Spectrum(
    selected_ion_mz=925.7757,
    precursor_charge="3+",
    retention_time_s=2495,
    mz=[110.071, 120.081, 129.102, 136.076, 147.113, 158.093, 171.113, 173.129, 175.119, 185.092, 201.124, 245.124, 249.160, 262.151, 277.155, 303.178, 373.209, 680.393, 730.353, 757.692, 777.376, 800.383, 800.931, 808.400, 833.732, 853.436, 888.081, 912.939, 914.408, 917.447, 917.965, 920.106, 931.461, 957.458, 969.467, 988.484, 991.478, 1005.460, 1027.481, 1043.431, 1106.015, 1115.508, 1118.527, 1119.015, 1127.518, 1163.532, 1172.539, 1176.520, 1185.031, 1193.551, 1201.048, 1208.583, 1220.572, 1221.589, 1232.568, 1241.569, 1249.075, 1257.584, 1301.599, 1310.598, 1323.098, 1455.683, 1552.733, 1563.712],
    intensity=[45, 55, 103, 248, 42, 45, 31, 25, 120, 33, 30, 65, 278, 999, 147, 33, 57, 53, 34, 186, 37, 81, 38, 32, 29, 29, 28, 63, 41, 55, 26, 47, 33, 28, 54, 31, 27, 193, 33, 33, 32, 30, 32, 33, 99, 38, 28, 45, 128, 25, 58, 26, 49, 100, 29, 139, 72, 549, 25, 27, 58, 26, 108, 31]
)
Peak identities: 120.081 -> imm(F) | 136.076 -> imm(Y) | 158.093 -> y1-NH3 | 175.119 -> y1 | 245.124 -> y2-NH3 | 249.160 -> a2 | 262.151 -> y2 | 277.155 -> b2 | 730.353 -> y11++ | 808.400 -> y12++ | 833.732 -> y20+++ | 888.081 -> y21+++ | 912.939 -> y14-NH3++ | 914.408 -> y7 | 920.106 -> parent-NH3+++ | 931.461 -> b15++ | 969.467 -> y15-H2O++ | 988.484 -> b16++ | 1043.431 -> y8 | 1118.527 -> b18++ | 1127.518 -> y18-NH3++ | 1185.031 -> y19-NH3++ | 1193.551 -> y19++ | 1241.569 -> y20-NH3++ | 1249.075 -> b20-NH3++ | 1257.584 -> b20++ | 1323.098 -> y21-NH3++
Candidate peptides:
* IYIDSNNNPERFLRENPYYDSR 90%
PTMs: none
Calculated mass: 2774.3049 Da
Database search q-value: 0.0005
Protein: Clathrin heavy chain 1 (CLTC, Q00610)
Position in protein: 882-903
Organism: Homo sapiens
Measured neutral mass: 2774.305 Da
Order not shown by the fragments: D4-E10, F12-R14, P17-Y18, Y19-D20

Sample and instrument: Source organism: Homo sapiens. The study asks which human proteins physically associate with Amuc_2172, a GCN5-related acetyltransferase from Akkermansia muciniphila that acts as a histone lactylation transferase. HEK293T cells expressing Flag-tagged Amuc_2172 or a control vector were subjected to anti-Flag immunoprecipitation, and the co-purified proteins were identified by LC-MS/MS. Experimental condition: strain: HEK293T; material: cells; genotype: control vector; treatment: control (empty vector); extract: anti-Flag immunoprecipitation. The digestion used trypsin. Instrument: Orbitrap Fusion Lumos (fragmentation by HCD).